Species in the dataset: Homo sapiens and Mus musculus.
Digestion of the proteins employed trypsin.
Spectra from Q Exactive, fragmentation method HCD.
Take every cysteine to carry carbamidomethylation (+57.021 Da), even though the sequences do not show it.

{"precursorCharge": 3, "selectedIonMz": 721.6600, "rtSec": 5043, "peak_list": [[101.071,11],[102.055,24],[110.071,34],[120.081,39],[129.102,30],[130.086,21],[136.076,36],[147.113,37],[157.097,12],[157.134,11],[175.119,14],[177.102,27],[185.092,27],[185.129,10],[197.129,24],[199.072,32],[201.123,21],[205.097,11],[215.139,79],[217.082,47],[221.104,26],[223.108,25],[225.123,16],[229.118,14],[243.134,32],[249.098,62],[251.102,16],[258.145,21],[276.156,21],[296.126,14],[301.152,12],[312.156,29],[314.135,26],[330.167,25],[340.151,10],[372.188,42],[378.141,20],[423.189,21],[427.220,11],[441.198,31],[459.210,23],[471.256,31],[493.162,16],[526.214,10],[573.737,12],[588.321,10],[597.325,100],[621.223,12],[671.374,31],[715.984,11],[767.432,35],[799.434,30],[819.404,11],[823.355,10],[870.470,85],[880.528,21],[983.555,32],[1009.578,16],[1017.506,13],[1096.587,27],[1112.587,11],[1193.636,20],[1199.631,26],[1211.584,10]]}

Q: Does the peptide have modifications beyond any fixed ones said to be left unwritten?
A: Yes, the peptide is modified: cyclisation to pyroglutamate on the N-terminus.

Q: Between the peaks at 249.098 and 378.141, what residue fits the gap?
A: The spacing of 129.043 matches glutamate (E), whose residue mass is 129.043.

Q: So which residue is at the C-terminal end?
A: The residue is lysine (K).

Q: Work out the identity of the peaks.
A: immonium Q (101.07) | immonium E (102.06) | immonium H (110.07) | y1-H2O (129.10) | y1-NH3 (130.09) | y1 (147.11) | a2 (221.10) | b2 (249.10) | y2-H2O (258.15) | y2 (276.16) | b3 (378.14) | b4 (493.16) | b10^2 (573.74) | b5 (621.22) | precursor-NH3^3 (715.98) | b14^2 (823.36) | y8 (1017.51) | y10 (1211.58)

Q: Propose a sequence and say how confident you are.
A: [Gln->pyro-Glu]-QHEDQSMIGHLQEELEEK 99%

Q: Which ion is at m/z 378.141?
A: The ion b3 gives the peak at m/z 378.141; it corresponds to the first 3 residues (QHE), charge 1+.